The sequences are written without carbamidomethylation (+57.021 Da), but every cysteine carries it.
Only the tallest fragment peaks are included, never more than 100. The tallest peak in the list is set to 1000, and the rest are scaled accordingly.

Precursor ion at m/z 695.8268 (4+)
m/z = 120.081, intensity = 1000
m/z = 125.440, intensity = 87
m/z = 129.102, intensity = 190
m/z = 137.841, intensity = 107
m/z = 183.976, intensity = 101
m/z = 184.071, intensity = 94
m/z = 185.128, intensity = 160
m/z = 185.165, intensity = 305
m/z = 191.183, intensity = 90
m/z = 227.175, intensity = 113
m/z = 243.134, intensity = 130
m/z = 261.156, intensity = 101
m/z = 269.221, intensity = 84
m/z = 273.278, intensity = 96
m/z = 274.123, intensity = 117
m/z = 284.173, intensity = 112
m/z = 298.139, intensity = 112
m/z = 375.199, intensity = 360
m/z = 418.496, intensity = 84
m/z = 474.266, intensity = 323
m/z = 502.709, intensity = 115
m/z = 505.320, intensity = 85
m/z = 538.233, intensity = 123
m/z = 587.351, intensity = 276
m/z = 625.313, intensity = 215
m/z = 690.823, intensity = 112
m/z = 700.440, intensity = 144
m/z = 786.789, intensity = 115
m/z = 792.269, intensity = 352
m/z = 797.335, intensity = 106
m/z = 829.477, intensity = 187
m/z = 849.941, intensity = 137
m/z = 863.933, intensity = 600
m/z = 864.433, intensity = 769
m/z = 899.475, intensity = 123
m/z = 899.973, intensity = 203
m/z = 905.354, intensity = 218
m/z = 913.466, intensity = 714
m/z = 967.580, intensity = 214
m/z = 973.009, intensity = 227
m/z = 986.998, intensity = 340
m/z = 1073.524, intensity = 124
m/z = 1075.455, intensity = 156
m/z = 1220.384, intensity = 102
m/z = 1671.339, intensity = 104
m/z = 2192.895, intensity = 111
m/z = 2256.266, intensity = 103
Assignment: ICQDCDLVALLEDDSGM[Oxidation]ELLVNNK - high
Modifications: oxidation on M17; Formula: C114H190N30O44S3; Precursor error: +2.4 ppm; Intensity explained: 25%; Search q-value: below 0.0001
Ion assignments: 261.156 y2+; 375.199 y3+; 474.266 y4+; 587.351 y5+; 700.440 y6+; 829.477 y7+; 274.123 b2+; 792.269 b6+; 905.354 b7+; 1075.455 b9+; 129.102 y1-H2O+

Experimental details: Protease for the digest: trypsin. These are HCD spectra acquired on Orbitrap Exploris 480.